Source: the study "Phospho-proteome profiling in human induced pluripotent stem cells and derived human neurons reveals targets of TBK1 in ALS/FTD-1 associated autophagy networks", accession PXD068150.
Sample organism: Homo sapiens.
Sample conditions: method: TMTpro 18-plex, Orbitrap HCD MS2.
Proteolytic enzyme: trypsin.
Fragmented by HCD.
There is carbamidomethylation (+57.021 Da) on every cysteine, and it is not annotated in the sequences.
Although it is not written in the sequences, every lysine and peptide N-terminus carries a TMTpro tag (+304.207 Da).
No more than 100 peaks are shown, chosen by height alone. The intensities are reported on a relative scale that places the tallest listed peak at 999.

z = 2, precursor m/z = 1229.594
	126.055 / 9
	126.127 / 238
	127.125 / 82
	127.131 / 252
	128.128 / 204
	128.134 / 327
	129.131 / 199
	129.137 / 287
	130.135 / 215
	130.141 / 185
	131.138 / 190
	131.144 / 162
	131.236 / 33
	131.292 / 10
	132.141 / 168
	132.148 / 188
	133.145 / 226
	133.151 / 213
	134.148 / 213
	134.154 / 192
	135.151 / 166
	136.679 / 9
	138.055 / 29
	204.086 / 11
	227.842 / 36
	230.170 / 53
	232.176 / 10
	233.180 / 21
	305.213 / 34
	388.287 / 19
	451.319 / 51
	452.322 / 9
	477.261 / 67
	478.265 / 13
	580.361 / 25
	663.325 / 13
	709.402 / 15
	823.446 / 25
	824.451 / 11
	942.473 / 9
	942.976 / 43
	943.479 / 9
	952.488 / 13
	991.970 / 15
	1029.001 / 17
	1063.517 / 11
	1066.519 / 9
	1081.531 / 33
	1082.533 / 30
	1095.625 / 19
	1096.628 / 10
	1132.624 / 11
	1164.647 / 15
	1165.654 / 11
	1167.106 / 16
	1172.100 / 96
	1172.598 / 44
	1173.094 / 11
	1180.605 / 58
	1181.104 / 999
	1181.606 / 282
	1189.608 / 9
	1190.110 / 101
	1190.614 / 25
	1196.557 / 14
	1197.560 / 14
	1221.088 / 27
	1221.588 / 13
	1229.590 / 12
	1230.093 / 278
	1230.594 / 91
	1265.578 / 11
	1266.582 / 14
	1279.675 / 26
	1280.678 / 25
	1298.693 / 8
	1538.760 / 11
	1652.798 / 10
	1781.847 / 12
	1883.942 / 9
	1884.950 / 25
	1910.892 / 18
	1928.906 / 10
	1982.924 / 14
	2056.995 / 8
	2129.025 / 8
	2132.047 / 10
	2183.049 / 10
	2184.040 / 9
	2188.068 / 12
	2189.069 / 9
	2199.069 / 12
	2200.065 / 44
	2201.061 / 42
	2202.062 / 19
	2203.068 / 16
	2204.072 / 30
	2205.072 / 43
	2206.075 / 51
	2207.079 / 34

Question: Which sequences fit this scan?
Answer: GDGEKS[Phospho]DEENEEK, 99%

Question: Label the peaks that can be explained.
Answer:
451.319	y1
580.361	y2
709.402	y3
823.446	y4
952.488	y5
1081.531	y6
1196.557	y7
477.261	b2
663.325	b4
1095.625	b5
1063.517	y6-H2O
1265.578	y8-H3PO4
1883.942	y11-H3PO4
942.473	y11-H3PO4++
1164.647	b6-H3PO4
1279.675	b7-H3PO4
1180.605	p-H3PO4++
1221.088	p-NH3++
1229.590	p++
305.213	whole tag
126.127	reporter
127.125	reporter
127.131	reporter
128.128	reporter
128.134	reporter
129.131	reporter
129.137	reporter
130.135	reporter
130.141	reporter
131.138	reporter
131.144	reporter
132.141	reporter
132.148	reporter
133.145	reporter
133.151	reporter
134.148	reporter
134.154	reporter
135.151	reporter
452.322	y1 isotope
478.265	b2 isotope
824.451	y4 isotope
1082.533	y6 isotope
1096.628	b5 isotope
1165.654	b6-H3PO4 isotope
1197.560	y7 isotope
1221.588	p-NH3++ isotope
1266.582	y8-H3PO4 isotope
1280.678	b7-H3PO4 isotope

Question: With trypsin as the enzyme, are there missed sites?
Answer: The sequence shows 1: after K5.